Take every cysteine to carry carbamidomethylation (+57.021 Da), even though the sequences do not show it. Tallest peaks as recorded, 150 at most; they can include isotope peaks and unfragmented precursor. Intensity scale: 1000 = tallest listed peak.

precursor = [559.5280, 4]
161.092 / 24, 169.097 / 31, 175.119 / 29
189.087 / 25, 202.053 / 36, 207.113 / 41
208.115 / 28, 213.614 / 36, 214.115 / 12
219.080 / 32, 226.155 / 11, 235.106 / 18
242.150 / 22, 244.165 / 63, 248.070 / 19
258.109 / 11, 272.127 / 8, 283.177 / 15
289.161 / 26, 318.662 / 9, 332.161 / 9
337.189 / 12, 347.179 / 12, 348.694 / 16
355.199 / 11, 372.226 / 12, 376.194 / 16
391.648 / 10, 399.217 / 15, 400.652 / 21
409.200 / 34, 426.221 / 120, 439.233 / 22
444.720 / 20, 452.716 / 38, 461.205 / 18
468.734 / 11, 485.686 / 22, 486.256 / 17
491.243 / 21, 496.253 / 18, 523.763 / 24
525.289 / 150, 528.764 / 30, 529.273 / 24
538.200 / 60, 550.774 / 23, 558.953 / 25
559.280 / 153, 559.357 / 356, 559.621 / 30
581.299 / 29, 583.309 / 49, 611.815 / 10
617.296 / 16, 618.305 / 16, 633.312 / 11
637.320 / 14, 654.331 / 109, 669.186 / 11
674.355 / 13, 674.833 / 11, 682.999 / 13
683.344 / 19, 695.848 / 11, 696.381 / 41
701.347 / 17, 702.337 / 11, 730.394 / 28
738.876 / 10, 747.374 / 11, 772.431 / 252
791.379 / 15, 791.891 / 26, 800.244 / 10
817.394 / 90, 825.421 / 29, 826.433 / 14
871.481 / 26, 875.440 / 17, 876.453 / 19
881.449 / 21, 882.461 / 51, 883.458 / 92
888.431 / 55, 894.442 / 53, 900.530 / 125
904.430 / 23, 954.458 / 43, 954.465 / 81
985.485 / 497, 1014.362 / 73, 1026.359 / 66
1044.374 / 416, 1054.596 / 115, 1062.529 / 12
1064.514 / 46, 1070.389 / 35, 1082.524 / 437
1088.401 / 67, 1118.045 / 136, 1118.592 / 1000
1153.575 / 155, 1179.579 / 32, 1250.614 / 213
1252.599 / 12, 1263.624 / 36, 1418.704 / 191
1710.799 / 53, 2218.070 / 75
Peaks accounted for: 161.092 (a2), 169.097 (internal PA), 175.119 (y1), 189.087 (b2), 207.113 (internal AY-CO), 213.614 (y3++), 214.115 (y3++ 13C), 235.106 (internal AY), 258.109 (internal EQ), 272.127 (b3-H2O), 289.161 (y2), 318.662 (y5-H2O++), 332.161 (internal PAY), 337.189 (internal PAPA), 348.694 (b6++), 409.200 (y6++), 426.221 (y3), 444.720 (y7++), 461.205 (internal PAYE), 468.734 (b8-H2O++), 525.289 (y4), 528.764 (y9++), 617.296 (b11-NH3++), 654.331 (y5), 696.381 (b6), 701.347 (b13-NH3++), 791.379 (b14++), 817.394 (y6), 825.421 (b7), 888.431 (y7), 954.465 (b8), 985.485 (y8), 1064.514 (b9-H2O), 1082.524 (b9), 1118.045 (precursor++), 1153.575 (y10), 1179.579 (b10), 1250.614 (b11), 1263.624 (y11-H2O), 1418.704 (b13), 1710.799 (b15)
Interpretation: TSTLRHEEQPAPAYEVHNR
Probability correct: 99%
Could also be: none close
Modified residues: none | Chemical formula: C95H147N31O32 | Monoisotopic mass: 2234.0828 Da | Precursor mass error: +0.0 ppm | Intensity explained: 42% | Cleavages seen: 14 of 18 | Taxon: Mus musculus | Stretches of unproven order: T1-S2, T3-H6

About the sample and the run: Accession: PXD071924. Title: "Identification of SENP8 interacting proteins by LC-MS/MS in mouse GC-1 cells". Species of origin: Mus musculus. Sample details: strain: GC-1 spermatogonial cell line; material: cell lysate; genotype: Flag-SENP8 overexpression; extract: anti-Flag immunoprecipitation, in-gel digest. Protease used: trypsin. Instrument = Orbitrap Fusion Lumos. Fragment m/z values are singly charged equivalents where a charge could be assigned, and as recorded otherwise.